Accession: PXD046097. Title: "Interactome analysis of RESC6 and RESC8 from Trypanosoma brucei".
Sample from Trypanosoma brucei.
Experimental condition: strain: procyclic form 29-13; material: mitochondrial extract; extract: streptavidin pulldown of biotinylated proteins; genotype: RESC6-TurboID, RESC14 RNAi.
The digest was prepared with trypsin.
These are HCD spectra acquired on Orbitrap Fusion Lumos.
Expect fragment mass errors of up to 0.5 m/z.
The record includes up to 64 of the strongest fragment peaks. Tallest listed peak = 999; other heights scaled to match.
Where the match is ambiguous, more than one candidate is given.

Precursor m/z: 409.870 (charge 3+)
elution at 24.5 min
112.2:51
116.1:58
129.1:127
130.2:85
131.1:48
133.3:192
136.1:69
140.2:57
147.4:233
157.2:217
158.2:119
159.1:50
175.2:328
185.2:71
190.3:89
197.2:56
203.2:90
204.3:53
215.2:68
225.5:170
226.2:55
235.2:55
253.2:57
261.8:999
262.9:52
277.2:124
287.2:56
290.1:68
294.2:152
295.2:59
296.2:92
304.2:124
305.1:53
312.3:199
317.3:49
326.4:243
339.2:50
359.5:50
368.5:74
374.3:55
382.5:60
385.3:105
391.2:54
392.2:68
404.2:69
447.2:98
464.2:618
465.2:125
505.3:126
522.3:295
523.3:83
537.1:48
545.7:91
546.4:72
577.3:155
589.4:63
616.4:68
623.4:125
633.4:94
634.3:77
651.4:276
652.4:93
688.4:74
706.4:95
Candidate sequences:
* HRLDEIC[Carbamidomethyl]ER: 0.99
Elemental formula: C49H82N18O17S | Source protein: Uncharacterized protein (30M24.380, Q586P5) | Neutral mass: 1226.588 Da
Peak assignments:
- 157.2: y1-H2O
- 175.2: y1
- 261.8: b4²⁺
- 277.2: b2-NH3
- 287.2: y2-NH3
- 294.2: b2
- 304.2: y2
- 326.4: b5²⁺
- 447.2: y3-NH3
- 464.2: y3
- 465.2: y3 isotope
- 522.3: b4
- 523.3: b4 isotope
- 545.7: y8²⁺
- 577.3: y4
- 651.4: b5
- 652.4: b5 isotope
- 688.4: y5-H2O
- 706.4: y5